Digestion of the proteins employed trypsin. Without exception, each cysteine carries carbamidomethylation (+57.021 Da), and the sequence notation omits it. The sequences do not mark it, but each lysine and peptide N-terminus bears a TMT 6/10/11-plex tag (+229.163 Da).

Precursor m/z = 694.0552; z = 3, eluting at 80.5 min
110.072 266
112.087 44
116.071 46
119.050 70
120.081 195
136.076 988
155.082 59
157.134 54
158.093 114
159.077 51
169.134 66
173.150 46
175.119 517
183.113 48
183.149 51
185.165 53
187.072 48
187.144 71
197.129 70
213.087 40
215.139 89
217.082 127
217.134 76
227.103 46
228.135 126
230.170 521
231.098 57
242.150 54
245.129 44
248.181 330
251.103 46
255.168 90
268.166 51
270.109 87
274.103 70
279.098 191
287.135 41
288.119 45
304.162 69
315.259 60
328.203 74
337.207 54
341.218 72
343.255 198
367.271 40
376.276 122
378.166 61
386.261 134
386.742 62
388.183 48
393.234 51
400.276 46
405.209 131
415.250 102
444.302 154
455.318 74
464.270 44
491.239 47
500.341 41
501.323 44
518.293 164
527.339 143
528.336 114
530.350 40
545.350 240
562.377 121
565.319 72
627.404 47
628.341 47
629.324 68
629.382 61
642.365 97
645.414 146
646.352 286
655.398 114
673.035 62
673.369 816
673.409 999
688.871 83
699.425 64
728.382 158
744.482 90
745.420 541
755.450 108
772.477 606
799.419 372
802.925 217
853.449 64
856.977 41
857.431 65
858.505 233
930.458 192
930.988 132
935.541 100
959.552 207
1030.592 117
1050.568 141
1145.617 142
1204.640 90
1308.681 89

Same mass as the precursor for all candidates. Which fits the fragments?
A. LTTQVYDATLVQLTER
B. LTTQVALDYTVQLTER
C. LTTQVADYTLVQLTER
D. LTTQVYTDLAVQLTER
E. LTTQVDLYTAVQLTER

The answer is A, LTTQVYDATLVQLTER. Matches among the b and y ions: 18 for A, 12 for B, 14 for C, 14 for D and 12 for E.

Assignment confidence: 99%
Assignments:
673.41,b4+
136.08,immonium Y
772.48,b5+
745.42,y6+
230.17,whole tag
175.12,y1+
646.35,y5+
545.35,b3+
858.51,y7+
959.55,y8+
343.26,b1+
279.10,internal YD
518.29,y4+
444.30,b2+
645.41,a4+
527.34,b3-H2O+
1145.62,y10+
1050.57,b7+
405.21,y3+
228.14,internal QV
1030.59,y9+
158.09,y1-NH3+
655.40,b4-H2O+
755.45,b5-NH3+
935.54,b6+
1204.64,b9-H2O+
744.48,a5+
215.14,internal TL
1308.68,y11+
270.11,internal DAT-H2O
341.22,internal LVQ
187.14,internal TL-CO
197.13,internal TL-H2O
304.16,y2+
629.32,y5-NH3+
378.17,internal VYD
315.26,a1+
231.10,internal TE
242.15,internal QL
159.08,internal DA-CO
187.07,internal DA
388.18,y3-NH3+
628.34,y5-H2O+
251.10,internal YD-CO
288.12,internal DAT
112.09,immonium R-NH3
287.14,y2-NH3+
213.09,internal TE-H2O